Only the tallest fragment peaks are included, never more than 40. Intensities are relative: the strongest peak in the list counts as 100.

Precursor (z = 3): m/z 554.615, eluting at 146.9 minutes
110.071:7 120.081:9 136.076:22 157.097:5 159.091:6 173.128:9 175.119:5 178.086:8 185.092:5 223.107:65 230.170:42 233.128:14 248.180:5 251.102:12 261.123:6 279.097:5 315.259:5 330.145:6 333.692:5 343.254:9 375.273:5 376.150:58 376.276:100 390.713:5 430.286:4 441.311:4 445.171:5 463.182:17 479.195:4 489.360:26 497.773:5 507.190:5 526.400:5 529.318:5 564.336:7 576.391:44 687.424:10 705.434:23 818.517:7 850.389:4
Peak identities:
136.076 → Y immonium
157.097 → internal-SP-CO
185.092 → internal-SP
223.107 → a2
230.170 → whole tag
233.128 → internal-PY-CO
251.102 → b2
261.123 → internal-PY
279.097 → internal-YD
376.150 → internal-PYD
376.276 → y1
463.182 → internal-SPYD
489.360 → y2
507.190 → internal-PYDM
576.391 → y3
687.424 → y4-H2O
705.434 → y4
818.517 → y5
Candidate sequences:
1) SYSPYDMLESIK(tmt) (prob. 99%)
PTMs: a TMT 6/10/11-plex tag on K12
Chemical formula: C72[13C]4H117N14[15N]O24S
Matched intensity: 79%
Backbone bonds with an ion: 6 of 11
Neutral mass: 1660.823 Da
Order not shown by the fragments: S1-Y2, S3-M7

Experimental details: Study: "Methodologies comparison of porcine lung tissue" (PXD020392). This one is from Sus scrofa domesticus. Sample conditions: material: lung tissue; tmt mix: control and hydrogen sulfide inhalation lung samples; fraction: fraction 4. enzyme=trypsin. Instrument = Orbitrap Fusion Lumos; fragmentation = HCD.